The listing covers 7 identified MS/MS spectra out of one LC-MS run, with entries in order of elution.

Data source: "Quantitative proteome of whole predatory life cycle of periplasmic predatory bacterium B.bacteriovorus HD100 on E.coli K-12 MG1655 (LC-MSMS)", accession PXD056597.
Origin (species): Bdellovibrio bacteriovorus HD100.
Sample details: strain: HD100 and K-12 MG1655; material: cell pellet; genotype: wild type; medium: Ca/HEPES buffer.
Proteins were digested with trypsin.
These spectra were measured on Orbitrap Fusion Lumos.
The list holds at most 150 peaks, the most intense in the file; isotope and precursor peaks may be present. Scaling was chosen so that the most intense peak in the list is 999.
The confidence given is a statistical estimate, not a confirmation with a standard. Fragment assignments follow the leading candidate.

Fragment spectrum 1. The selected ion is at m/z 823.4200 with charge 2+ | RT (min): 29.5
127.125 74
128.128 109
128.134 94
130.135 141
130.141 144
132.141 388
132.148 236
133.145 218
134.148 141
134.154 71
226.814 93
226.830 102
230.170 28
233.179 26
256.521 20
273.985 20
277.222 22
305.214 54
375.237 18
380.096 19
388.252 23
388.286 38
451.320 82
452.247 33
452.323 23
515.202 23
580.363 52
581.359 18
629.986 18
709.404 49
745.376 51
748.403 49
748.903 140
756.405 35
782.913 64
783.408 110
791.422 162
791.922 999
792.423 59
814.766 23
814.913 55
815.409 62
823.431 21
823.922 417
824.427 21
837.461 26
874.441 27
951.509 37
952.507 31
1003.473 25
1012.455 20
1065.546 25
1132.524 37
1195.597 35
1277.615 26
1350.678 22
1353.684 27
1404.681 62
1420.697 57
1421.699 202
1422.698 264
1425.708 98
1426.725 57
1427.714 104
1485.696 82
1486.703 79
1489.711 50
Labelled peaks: {"132.141": "reporter ion", "132.148": "reporter ion", "133.145": "reporter ion", "791.422": "prec-CH4SO++", "130.141": "reporter ion", "134.148": "reporter ion", "130.135": "reporter ion", "128.128": "reporter ion", "128.134": "reporter ion", "451.320": "y1+", "127.125": "reporter ion", "134.154": "reporter ion", "815.409": "prec-NH3++ isotope", "814.913": "prec-NH3++", "305.214": "whole tag", "580.363": "y2+", "745.376": "b4-CH4SO+", "709.404": "y3+", "951.509": "y5+", "452.247": "b1+", "952.507": "y5+ isotope", "837.461": "y4+", "1065.546": "y6+", "452.323": "y1+ isotope"}
Proposed peptide: [TMTpro]-M[Oxidation]ENNQEEK[TMTpro] (fairly high, 90%)
Chemical formula: C55[13C]14H114N14[15N]4O25S
Neutral mass: 1644.825 Da

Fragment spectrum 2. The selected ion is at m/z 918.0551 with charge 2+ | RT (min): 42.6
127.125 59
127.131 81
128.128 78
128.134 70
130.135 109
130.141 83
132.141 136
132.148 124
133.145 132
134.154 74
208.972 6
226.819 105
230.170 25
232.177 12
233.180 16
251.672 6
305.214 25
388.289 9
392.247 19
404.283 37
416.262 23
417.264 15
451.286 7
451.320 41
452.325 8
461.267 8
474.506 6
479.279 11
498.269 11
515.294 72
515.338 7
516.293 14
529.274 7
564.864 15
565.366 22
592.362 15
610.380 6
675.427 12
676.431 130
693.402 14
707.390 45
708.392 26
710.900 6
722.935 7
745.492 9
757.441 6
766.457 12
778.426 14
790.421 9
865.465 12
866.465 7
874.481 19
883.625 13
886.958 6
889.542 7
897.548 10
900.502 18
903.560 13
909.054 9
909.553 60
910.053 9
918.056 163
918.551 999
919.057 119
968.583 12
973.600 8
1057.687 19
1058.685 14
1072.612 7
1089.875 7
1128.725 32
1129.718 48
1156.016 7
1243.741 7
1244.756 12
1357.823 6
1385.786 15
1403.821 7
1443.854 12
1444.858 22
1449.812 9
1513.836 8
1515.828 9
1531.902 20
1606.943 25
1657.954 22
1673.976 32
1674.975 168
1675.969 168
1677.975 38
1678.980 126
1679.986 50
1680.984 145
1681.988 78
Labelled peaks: {"918.056": "prec++", "132.141": "reporter ion", "133.145": "reporter ion", "132.148": "reporter ion", "130.135": "reporter ion", "130.141": "reporter ion", "127.131": "reporter ion", "128.128": "reporter ion", "134.154": "reporter ion", "128.134": "reporter ion", "127.125": "reporter ion", "707.390": "b4+", "451.320": "y1+", "1128.725": "y5+", "708.392": "b4+ isotope", "305.214": "whole tag", "1057.687": "y4+", "392.247": "b1+", "592.362": "b3+", "564.864": "y5++", "1058.685": "y4+ isotope", "778.426": "b5+", "883.625": "y2+", "1443.854": "y8+", "865.465": "b6+", "479.279": "b2+", "909.054": "prec-H2O++", "461.267": "b2-H2O+", "452.325": "y1+ isotope", "866.465": "b6+ isotope", "451.286": "a2+", "1243.741": "y6+"}
Proposed peptide: [TMTpro]-SSLDASSK[TMTpro]K[TMTpro] (high, 99%)
Chemical formula: C61[13C]21H142N14[15N]6O25
Neutral mass: 1834.096 Da

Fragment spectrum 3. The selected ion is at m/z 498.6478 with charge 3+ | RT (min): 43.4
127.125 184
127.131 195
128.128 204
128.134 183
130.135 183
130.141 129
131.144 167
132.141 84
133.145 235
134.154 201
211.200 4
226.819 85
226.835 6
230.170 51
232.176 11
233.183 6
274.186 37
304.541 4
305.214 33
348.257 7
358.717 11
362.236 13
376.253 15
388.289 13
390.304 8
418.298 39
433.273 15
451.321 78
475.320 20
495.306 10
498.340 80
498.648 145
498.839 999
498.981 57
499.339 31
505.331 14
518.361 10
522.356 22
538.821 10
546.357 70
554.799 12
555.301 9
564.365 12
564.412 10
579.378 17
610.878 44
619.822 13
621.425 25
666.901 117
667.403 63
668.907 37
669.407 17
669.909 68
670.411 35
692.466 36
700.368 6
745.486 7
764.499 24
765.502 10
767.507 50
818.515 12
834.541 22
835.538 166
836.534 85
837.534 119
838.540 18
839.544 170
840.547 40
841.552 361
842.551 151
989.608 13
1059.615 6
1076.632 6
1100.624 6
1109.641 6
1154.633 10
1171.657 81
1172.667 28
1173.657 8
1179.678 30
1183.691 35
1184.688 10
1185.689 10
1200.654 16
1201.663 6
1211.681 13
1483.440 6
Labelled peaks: {"133.145": "reporter ion", "128.128": "reporter ion", "134.154": "reporter ion", "127.131": "reporter ion", "127.125": "reporter ion", "128.134": "reporter ion", "130.135": "reporter ion", "131.144": "reporter ion", "835.538": "y4+", "498.648": "prec+++", "130.141": "reporter ion", "132.141": "reporter ion", "546.357": "b5++", "498.981": "prec+++ isotope", "610.878": "b6++", "418.298": "b1+", "274.186": "y2+", "305.214": "whole tag", "505.331": "b2+", "989.608": "y6+", "818.515": "y4-NH3+", "495.306": "y6++", "538.821": "y7++", "390.304": "a1+", "1059.615": "y7-NH3+", "1076.632": "y7+"}
Proposed peptide: [TMTpro]-LSPGK[TMTpro]EVR (fairly high, 95%)
Chemical formula: C54[13C]14H118N14[15N]4O18
Neutral mass: 1492.922 Da

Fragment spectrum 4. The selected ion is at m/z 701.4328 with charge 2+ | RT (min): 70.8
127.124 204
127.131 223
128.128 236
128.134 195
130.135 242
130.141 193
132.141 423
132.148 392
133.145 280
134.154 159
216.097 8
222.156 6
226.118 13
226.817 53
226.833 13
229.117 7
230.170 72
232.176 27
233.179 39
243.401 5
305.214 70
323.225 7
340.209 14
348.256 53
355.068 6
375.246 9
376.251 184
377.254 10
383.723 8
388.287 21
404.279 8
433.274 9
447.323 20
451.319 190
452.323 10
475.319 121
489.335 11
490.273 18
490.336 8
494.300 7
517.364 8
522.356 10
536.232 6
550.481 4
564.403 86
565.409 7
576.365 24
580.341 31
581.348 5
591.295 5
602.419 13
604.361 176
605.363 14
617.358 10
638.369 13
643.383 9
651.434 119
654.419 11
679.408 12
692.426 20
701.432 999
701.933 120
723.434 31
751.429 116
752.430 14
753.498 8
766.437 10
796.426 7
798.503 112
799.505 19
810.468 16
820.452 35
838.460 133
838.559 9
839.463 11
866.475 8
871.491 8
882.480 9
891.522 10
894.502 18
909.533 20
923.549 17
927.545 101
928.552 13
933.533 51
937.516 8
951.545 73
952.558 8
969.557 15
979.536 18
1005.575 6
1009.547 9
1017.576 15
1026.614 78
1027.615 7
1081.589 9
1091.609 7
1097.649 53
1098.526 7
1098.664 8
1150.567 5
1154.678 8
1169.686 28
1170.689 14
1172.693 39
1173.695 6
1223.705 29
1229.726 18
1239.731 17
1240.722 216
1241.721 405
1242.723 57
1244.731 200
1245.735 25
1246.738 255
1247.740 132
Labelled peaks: {"701.432": "prec++", "132.141": "reporter ion", "132.148": "reporter ion", "133.145": "reporter ion", "130.135": "reporter ion", "128.128": "reporter ion", "127.131": "reporter ion", "127.124": "reporter ion", "128.134": "reporter ion", "130.141": "reporter ion", "451.319": "y1+", "376.251": "b1+", "604.361": "b3+", "134.154": "reporter ion", "838.460": "b5+", "475.319": "b2+", "701.933": "prec++ isotope", "651.434": "y3+", "751.429": "b4+", "798.503": "y4+", "927.545": "y5+", "564.403": "y2+", "1026.614": "y6+", "951.545": "b6+", "305.214": "whole tag", "348.256": "a1+", "933.533": "b6-H2O+", "820.452": "b5-H2O+", "723.434": "a4+", "576.365": "a3+", "447.323": "a2+", "692.426": "prec-H2O++", "909.533": "y5-H2O+", "799.505": "y4+ isotope", "923.549": "a6+", "810.468": "a5+", "605.363": "b3+ isotope", "752.430": "b4+ isotope", "928.552": "y5+ isotope", "839.463": "b5+ isotope", "452.323": "y1+ isotope", "377.254": "b1+ isotope", "1027.615": "y6+ isotope", "565.409": "y2+ isotope", "229.117": "internal VE"}
Proposed peptide: [TMTpro]-AVEFSLK[TMTpro] (high, 99%)
Chemical formula: C53[13C]14H110N10[15N]4O17
Neutral mass: 1400.851 Da

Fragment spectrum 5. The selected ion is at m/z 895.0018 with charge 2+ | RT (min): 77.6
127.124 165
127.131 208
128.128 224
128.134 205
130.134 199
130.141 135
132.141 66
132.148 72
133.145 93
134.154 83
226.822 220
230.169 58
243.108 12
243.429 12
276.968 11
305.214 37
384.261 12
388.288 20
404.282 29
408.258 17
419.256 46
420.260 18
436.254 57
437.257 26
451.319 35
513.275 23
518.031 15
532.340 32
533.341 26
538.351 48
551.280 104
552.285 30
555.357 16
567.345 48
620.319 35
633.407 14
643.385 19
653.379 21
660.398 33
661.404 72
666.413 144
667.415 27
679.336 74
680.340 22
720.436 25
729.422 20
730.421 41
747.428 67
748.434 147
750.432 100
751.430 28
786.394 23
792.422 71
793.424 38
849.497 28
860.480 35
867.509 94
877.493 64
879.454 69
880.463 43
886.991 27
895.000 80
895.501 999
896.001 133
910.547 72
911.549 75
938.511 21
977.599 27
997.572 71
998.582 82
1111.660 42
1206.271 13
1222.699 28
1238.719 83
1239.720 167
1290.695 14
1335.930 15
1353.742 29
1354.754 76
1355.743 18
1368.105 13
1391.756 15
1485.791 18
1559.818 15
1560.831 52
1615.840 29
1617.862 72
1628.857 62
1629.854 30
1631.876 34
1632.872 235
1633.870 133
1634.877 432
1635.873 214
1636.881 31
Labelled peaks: {"128.128": "reporter ion", "127.131": "reporter ion", "128.134": "reporter ion", "130.134": "reporter ion", "127.124": "reporter ion", "130.141": "reporter ion", "551.280": "b2+", "133.145": "reporter ion", "1238.719": "y11+", "134.154": "reporter ion", "998.582": "y9+ isotope", "895.000": "prec++", "911.549": "y8+ isotope", "679.336": "b3+", "132.148": "reporter ion", "910.547": "y8+", "792.422": "b4+", "997.572": "y9+", "879.454": "b5+", "132.141": "reporter ion", "436.254": "b1+", "880.463": "b5+ isotope", "793.424": "b4+ isotope", "305.214": "whole tag", "552.285": "b2+ isotope", "1353.742": "y12+", "437.257": "b1+ isotope", "513.275": "y4-NH3+", "680.340": "b3+ isotope", "643.385": "y5+", "408.258": "a1+"}
Proposed peptide: [TMTpro]-MDQISPGLLNQIR (high, 99%)
Chemical formula: C71[13C]7H134N20[15N]2O23S
Neutral mass: 1787.989 Da

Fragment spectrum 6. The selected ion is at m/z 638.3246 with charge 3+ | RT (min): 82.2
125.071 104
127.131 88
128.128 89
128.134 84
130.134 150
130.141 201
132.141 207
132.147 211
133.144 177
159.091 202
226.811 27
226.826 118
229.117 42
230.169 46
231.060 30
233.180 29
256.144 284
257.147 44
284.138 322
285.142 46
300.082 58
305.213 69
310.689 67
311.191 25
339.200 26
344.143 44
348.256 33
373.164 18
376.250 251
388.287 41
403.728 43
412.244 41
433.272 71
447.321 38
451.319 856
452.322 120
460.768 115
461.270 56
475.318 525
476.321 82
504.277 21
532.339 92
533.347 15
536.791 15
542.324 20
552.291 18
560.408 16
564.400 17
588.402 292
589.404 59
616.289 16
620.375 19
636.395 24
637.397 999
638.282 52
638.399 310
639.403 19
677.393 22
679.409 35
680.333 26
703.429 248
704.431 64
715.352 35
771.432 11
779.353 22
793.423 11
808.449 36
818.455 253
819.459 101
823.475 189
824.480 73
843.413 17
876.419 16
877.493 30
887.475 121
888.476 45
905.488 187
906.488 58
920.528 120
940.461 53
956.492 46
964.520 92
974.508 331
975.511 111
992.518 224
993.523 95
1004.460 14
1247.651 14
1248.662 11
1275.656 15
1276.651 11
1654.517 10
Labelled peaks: {"132.147": "reporter ion", "132.141": "reporter ion", "130.141": "reporter ion", "133.144": "reporter ion", "130.134": "reporter ion", "532.339": "b2+", "128.128": "reporter ion", "127.131": "reporter ion", "128.134": "reporter ion", "433.272": "b1+", "305.213": "whole tag", "940.461": "y7-CH4SO+", "808.449": "b4+", "715.352": "y5-CH4SO+", "679.409": "b3+", "779.353": "y5+", "552.291": "y4-CH4SO+", "843.413": "y6-CH4SO+", "616.289": "y4+", "533.347": "b2+ isotope", "1004.460": "y7+"}
Proposed peptide: [TMTpro]-QVFETPQYFFM[Oxidation]R (fairly high, 90%)
Chemical formula: C84[13C]7H130N18[15N]2O23S
Neutral mass: 1911.952 Da
Likely also present: [TMTpro]-AVLDDSSPWWK[TMTpro] (3+), giving y1+ 451.319, b2+ 475.318, b3+ 588.402, y2+ 637.397, b4+ 703.429, b5+ 818.455, y3+ 823.475, b6+ 905.488, y4+ 920.528, b7+ 992.518, b9+ 1275.656

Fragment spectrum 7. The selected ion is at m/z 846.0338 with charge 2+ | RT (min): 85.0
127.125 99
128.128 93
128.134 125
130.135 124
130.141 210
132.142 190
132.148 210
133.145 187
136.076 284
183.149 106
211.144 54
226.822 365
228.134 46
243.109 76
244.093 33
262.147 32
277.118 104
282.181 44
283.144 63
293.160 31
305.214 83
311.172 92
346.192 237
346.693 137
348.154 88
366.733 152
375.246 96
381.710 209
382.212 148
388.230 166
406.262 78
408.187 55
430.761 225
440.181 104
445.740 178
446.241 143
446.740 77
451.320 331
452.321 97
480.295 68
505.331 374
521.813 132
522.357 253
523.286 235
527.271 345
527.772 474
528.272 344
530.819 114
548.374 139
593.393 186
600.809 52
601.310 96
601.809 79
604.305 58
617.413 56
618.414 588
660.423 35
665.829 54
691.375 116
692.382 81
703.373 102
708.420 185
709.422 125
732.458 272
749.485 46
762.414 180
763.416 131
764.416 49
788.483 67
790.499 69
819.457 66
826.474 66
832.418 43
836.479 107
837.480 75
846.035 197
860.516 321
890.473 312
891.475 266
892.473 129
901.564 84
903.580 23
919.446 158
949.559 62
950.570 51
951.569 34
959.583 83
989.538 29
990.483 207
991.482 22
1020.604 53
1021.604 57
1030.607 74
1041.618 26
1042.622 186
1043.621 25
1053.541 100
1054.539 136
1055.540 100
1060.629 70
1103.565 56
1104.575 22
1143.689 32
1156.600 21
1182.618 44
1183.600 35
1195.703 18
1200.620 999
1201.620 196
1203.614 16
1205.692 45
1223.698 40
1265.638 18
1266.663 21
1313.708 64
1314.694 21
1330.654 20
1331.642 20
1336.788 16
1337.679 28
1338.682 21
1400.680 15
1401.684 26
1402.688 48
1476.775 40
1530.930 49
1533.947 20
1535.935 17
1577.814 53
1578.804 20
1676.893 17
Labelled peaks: {"451.320": "y1+", "130.141": "reporter ion", "132.148": "reporter ion", "846.035": "prec++", "132.142": "reporter ion", "133.145": "reporter ion", "548.374": "y2+", "128.134": "reporter ion", "130.135": "reporter ion", "127.125": "reporter ion", "452.321": "y1+ isotope", "128.128": "reporter ion", "901.564": "b5+", "305.214": "whole tag", "1030.607": "b6+", "790.499": "y4+", "788.483": "b4+", "660.423": "b3+", "1143.689": "b7+", "903.580": "y5+"}
Proposed peptide: [TMTpro]-LELQIELPK[TMTpro] (fairly high, 90%)
Chemical formula: C66[13C]14H137N13[15N]4O21
Neutral mass: 1690.053 Da
Likely also present: [TMTpro]-TVINQVTYLPIASEVTDVNR (3+), giving y3+ 388.230, b2+ 505.331, y5+ 604.305, b3+ 618.414, y6+ 703.373, b4+ 732.458, y7+ 832.418, b5+ 860.516, y8+ 919.446, b6+ 959.583, y9+ 990.483, b7+ 1060.629, y10+ 1103.565, y11+ 1200.620, b8+ 1223.698, y12+ 1313.708, y14+ 1577.814